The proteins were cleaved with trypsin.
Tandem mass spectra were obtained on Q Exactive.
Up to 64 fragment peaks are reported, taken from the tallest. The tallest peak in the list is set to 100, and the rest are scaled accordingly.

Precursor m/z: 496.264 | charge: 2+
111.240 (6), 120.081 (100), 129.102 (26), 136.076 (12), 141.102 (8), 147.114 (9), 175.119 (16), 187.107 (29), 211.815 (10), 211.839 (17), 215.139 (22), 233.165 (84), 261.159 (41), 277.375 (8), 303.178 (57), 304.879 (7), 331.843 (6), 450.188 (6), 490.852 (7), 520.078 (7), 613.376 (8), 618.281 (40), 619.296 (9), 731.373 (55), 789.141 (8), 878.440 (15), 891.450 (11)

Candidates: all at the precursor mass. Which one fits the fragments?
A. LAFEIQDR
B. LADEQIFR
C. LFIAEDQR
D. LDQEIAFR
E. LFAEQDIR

C
Matched b and y ions: 2 for A, 2 for B, 6 for C, 2 for D and 4 for E.

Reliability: 99%
Labelled peaks:
175.119 → y1 +R
303.178 → y2 +Q
618.281 → y5 +AED
731.373 → y6 +I
878.440 → y7 +F
261.159 → b2 +LF
233.165 → a2
120.081 → immonium F